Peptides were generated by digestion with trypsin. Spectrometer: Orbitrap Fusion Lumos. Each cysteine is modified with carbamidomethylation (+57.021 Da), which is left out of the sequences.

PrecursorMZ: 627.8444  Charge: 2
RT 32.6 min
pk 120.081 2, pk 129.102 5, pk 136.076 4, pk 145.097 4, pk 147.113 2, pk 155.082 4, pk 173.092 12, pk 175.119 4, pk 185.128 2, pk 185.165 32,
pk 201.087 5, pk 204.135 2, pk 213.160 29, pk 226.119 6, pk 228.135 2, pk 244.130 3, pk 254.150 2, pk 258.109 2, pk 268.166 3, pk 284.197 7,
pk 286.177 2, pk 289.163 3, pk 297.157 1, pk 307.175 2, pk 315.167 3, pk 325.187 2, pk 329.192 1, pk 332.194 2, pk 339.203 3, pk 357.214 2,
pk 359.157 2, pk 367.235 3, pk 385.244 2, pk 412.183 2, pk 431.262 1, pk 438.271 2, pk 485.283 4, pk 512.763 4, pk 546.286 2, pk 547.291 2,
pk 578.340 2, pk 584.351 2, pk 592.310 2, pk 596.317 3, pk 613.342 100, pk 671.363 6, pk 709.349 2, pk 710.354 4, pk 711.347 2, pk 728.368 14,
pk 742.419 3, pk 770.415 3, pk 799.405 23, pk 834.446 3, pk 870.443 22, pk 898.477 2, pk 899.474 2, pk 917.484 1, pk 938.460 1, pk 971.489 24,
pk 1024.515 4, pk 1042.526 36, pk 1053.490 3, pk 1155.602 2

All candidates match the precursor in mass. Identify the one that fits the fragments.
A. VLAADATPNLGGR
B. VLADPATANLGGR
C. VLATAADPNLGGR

Option C. b and y ion matches: 9 for A, 7 for B and 13 for C.

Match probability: 99%
Marked peaks: 145.097 is int(AT-CO), 155.082 is int(AT-H2O), 173.092 is int(AT), 175.119 is y1, 185.128 is int(LA), 185.165 is a2, 213.160 is b2, 226.119 is int(ATA-H2O), 228.135 is int(NL), 244.130 is int(ATA), 258.109 is int(AAD), 268.166 is int(LAT-H2O), 284.197 is b3, 286.177 is int(LAT), 289.163 is y3, 307.175 is y6^2, 315.167 is int(ATAA), 325.187 is int(PNL), 357.214 is int(LATA), 359.157 is int(TAAD), 367.235 is b4-H2O, 385.244 is b4, 438.271 is b5-H2O, 512.763 is y11-H2O^2, 596.317 is y6-NH3, 613.342 is y6, 710.354 is y7-H2O, 711.347 is y7-NH3, 728.368 is y7, 799.405 is y8, 870.443 is y9, 971.489 is y10, 1024.515 is y11-H2O, 1042.526 is y11, 1155.602 is y12